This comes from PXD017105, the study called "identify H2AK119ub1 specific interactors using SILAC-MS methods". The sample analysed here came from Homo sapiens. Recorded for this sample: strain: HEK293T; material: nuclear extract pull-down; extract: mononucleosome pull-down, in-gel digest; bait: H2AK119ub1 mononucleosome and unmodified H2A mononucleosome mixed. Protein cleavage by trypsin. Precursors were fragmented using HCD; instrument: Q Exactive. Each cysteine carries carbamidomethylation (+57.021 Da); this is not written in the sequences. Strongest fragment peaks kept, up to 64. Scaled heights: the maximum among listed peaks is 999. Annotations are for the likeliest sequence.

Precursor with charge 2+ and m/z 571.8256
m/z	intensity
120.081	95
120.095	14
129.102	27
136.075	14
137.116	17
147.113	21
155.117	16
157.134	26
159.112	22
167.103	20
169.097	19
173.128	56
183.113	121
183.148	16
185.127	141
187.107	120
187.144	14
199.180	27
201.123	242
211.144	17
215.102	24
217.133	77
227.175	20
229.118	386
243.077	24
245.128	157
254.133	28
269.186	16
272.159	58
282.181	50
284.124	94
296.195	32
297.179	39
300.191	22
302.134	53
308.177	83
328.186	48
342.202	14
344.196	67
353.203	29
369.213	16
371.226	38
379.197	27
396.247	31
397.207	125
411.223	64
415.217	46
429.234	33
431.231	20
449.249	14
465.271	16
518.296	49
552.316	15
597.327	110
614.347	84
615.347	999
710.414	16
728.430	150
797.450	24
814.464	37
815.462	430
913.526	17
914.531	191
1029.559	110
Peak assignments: imm F at 120.081; int. VS-CO at 159.112; int. VS-H2O at 169.097; int. LP-CO at 183.148; y1 at 185.127; int. VS at 187.107; a2 at 201.123; int. LP at 211.144; int. DV at 215.102; int. PF-CO at 217.133; b2 at 229.118; int. PF at 245.128; y2 at 272.159; int. DVS-H2O at 284.124; a3 at 300.191; int. DVS at 302.134; y5 2+ at 308.177; b3 at 328.186; int. PFV at 344.196; y3 at 371.226; b4-H2O at 397.207; b4 at 415.217; int. PFVS at 431.231; y4 at 518.296; y5 at 615.347; y6-H2O at 710.414; y6 at 728.430; y7-H2O at 797.450; y7 at 815.462; y8 at 914.531; y9 at 1029.559
Proposed peptide: LDVSLPFVSR[Label:13C(6)15N(4)]
P(correct): 0.99
Modifications: a heavy SILAC label on R10
Molecular formula: C46[13C]6H85N9[15N]4O15
Calculated monoisotopic mass: 1141.6371 Da
Error: -0.4 ppm
Intensity explained: 78%
Cleavages seen: 9 of 9
Taxon: Homo sapiens
Precursor neutral mass: 1141.637 Da
Stretches of unproven order: none